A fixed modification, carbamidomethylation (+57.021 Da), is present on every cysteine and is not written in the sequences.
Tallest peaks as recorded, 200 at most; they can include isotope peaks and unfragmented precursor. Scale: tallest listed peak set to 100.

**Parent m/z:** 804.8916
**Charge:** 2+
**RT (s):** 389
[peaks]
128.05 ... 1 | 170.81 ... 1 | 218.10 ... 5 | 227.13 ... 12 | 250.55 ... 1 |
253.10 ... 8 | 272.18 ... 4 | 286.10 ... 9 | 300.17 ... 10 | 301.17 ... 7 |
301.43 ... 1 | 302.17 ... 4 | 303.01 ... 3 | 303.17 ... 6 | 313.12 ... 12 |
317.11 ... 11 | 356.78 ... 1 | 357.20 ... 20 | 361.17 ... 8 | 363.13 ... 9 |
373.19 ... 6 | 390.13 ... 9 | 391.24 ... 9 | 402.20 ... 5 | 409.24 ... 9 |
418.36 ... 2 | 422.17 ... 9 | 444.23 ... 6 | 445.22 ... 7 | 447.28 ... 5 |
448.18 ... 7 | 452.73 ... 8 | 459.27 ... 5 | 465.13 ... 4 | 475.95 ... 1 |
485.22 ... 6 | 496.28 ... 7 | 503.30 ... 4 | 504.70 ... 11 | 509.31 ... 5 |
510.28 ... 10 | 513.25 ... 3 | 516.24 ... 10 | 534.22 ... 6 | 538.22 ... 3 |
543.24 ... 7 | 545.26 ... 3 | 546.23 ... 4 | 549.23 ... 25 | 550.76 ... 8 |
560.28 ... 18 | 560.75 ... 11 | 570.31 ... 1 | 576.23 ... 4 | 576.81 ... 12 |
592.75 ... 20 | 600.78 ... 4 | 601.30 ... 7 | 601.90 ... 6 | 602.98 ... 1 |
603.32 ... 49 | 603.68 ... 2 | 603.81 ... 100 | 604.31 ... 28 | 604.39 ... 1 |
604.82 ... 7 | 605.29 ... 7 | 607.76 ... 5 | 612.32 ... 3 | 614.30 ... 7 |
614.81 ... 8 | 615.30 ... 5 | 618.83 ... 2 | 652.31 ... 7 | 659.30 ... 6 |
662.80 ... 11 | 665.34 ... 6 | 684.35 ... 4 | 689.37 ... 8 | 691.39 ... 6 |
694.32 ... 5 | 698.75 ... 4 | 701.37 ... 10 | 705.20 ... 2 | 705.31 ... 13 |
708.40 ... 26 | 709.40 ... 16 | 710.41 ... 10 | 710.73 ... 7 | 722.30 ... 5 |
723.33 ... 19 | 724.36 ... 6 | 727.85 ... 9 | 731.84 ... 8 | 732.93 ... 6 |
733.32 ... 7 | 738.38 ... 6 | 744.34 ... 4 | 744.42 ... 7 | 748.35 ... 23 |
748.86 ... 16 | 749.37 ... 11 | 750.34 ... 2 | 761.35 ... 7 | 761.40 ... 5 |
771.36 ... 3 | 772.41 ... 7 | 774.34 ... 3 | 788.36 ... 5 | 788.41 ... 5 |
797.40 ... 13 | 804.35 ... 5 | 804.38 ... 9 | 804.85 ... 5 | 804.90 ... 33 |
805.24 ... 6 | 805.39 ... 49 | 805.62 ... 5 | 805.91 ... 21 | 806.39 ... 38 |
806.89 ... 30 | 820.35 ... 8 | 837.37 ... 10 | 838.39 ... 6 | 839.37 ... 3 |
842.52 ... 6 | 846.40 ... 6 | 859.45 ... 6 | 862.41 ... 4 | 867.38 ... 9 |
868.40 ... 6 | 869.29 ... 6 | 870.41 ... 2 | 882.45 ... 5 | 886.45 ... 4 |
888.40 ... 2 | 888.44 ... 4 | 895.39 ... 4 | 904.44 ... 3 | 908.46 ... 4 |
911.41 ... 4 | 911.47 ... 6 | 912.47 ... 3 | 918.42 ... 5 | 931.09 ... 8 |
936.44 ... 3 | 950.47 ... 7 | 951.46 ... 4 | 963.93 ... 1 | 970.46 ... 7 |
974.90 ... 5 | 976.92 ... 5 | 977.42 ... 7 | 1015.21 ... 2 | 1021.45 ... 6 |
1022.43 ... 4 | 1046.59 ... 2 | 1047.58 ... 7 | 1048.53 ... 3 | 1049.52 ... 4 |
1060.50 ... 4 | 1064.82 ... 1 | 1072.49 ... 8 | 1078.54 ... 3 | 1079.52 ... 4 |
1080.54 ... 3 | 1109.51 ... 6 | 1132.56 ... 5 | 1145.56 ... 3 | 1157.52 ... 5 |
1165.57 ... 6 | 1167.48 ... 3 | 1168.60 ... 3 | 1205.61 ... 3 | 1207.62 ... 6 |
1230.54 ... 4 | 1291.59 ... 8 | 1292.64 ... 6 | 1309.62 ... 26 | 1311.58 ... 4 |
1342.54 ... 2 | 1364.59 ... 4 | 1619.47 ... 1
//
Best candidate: LWGSSGAINYGQEAR (confidence 99%)
Modifications: none; Formula: C70H105N21O23; Mass error: -0.4 ppm; Explained intensity: 15%; Bonds covered: 9 of 14; From protein: Endoglucanase A (celA, A3DC29); Taxon: Acetivibrio thermocellus; Residues the ladder does not order: G6-A7, G11-R15
Ion assignments: 272.18: a2, 300.17: b2, 357.20: b3, 444.23: b4, 513.25: b5-H2O, 560.28: y5, 748.35: y14(2+), 748.86: y14(2+) M+1, 772.41: b8, 804.90: precursor(2+), 820.35: y7-NH3, 837.37: y7, 886.45: b9, 950.47: y8, 951.46: y8 M+1, 1049.52: b10, 1078.54: y10, 1165.57: y11, 1291.59: y13-H2O, 1309.62: y13

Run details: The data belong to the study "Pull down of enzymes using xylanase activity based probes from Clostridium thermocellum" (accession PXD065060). The sample derives from Acetivibrio thermocellus DSM 2360. Sample conditions: strain: DSM 2360; material: secretome; medium: MTC medium with cellobiose. Protein digestion was performed with trypsin. These spectra were measured on timsTOF HT.